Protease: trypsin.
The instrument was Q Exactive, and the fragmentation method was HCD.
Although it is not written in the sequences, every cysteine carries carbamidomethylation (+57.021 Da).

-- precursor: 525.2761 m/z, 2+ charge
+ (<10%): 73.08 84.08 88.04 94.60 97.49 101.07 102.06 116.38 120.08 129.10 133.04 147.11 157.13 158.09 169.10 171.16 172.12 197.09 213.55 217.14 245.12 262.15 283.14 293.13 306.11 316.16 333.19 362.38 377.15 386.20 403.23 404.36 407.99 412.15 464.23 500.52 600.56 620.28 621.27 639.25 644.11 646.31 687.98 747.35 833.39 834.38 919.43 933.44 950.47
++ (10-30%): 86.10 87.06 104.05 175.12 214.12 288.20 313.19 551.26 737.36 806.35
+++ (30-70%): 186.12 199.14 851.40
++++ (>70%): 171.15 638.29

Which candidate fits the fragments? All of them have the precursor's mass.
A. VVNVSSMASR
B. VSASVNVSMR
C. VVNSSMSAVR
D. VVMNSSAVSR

VVNVSSMASR, choice A. Matches among the b and y ions: 11 for A, 2 for B, 6 for C and 5 for D.

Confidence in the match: confident
Peak labels: y1 at 175.12; y2 at 262.15; y3 at 333.19; y4 at 464.23; y5 at 551.26; y6 at 638.29; y7 at 737.36; y8 at 851.40; y9 at 950.47; b2 at 199.14; b3 at 313.19; y1-NH3 at 158.09; y2-NH3 at 245.12; y3-NH3 at 316.16; y6-H2O at 620.28; y6-NH3 at 621.27; y8-H2O at 833.39; y8-NH3 at 834.38; y9-NH3 at 933.44; a2 at 171.15; internal VN-CO at 186.12; internal VN at 214.12; internal SSM at 306.11; internal SSMA at 377.15; Imm-N at 87.06; Imm-M at 104.05